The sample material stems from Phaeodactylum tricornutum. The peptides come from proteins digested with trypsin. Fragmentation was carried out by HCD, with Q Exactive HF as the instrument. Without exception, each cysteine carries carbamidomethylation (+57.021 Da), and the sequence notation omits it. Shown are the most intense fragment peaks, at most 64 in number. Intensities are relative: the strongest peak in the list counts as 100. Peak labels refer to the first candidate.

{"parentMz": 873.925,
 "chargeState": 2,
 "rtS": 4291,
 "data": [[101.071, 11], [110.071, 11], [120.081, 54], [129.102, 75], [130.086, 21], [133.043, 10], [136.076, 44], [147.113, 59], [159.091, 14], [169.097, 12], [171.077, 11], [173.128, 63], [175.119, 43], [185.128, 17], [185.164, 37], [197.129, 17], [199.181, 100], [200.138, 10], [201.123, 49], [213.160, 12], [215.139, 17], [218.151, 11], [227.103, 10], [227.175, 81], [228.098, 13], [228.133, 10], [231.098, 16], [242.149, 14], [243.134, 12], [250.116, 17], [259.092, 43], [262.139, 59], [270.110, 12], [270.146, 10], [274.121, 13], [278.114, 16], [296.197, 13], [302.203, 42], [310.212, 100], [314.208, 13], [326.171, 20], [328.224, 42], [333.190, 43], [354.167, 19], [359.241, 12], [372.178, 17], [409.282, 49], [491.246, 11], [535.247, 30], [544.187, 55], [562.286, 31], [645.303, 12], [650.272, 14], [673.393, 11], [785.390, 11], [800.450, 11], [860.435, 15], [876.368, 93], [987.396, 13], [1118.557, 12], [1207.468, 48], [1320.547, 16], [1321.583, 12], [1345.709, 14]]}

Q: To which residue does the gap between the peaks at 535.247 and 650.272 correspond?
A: The gap equals 115.025 and corresponds to aspartate (D), which has a residue mass of 115.027.

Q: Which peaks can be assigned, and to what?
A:
* 129.102 = y1-H2O
* 130.086 = y1-NH3
* 147.113 = y1
* 159.091 = imm W
* 173.128 = internal-TV-CO
* 185.164 = internal-VL-CO
* 197.129 = internal-IT-H2O
* 199.181 = a2
* 201.123 = internal-TV
* 213.160 = internal-VL
* 215.139 = internal-IT
* 227.103 = internal-EP
* 227.175 = b2
* 296.197 = internal-ITV-H2O
* 310.212 = b3-H2O
* 314.208 = internal-ITV
* 328.224 = b3
* 333.190 = y2
* 409.282 = b4-H2O
* 535.247 = y4
* 544.187 = internal-PEDSD
* 650.272 = y5
* 876.368 = y7
* 987.396 = y8-H2O
* 1207.468 = y10
* 1320.547 = y11

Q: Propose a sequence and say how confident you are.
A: LITVLSDEPEDSDWK
ID confidence: 0.99
Lower-ranked matches: -

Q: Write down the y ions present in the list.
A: y1, y2, y4, y5, y7, y10 and y11.